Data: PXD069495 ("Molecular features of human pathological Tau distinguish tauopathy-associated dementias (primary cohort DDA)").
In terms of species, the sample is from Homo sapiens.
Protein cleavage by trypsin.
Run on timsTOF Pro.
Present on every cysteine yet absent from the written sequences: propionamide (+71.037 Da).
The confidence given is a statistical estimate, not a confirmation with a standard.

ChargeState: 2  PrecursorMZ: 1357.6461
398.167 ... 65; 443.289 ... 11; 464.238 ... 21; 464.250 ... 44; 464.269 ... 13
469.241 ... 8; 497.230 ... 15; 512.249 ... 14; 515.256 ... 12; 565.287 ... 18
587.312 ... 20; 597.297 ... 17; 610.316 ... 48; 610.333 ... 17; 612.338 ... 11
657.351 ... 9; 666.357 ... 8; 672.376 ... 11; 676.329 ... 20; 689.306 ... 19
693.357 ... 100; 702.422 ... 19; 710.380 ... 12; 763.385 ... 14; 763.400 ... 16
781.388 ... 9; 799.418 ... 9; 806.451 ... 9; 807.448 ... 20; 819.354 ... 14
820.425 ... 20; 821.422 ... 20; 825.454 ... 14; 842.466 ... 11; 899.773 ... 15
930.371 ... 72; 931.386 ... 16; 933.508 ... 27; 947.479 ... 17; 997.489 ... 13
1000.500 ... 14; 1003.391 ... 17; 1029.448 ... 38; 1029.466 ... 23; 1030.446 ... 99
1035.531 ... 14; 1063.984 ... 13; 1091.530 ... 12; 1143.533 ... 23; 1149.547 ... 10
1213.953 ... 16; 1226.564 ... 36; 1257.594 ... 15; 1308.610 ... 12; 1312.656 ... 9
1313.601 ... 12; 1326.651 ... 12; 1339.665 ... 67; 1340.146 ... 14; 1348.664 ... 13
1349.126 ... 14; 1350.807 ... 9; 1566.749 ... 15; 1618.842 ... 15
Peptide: VTN(deam)GELLAQYM(ox)ADAASELGPTTPYGK
Estimated probability: 0.80
Neutral mass: 2713.278 Da
Identified fragments: 464.250 -> y(4), 565.287 -> y(5), 597.297 -> b(6)-18, 666.357 -> y(6), 710.380 -> b(7)-18, 763.400 -> y(7), 799.418 -> b(8), 820.425 -> y(8), 821.422 -> y(8) 13C, 933.508 -> y(9), 1257.594 -> y(24)^2, 1308.610 -> b(12), 1348.664 -> precursor-18^2, 1349.126 -> precursor-17^2